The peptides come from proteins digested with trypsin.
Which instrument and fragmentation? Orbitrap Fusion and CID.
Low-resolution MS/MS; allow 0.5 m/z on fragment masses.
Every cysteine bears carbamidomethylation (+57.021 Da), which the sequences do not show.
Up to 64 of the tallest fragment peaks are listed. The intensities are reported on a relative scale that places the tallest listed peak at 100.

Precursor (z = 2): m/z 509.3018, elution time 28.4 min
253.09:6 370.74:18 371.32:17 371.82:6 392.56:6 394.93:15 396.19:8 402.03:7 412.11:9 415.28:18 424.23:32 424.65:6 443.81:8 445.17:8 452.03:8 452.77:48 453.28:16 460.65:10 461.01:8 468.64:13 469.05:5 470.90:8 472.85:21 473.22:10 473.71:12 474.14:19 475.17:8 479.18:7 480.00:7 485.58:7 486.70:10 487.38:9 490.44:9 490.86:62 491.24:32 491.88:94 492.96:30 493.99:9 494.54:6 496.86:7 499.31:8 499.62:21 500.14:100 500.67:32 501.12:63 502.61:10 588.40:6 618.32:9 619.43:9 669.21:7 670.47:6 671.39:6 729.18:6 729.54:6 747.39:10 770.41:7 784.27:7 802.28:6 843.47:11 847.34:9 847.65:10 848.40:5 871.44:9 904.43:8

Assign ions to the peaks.
588.40: y5, 847.65: y8, 424.23: y8++, 904.43: y9, 452.77: y9++, 671.39: b7, 770.41: b8, 871.44: b9, 412.11: b5-H2O, 500.14: precursor-H2O++

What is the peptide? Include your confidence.
1. LGGSDLKVTK | near certain

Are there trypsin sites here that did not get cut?
1, C-terminal to K7.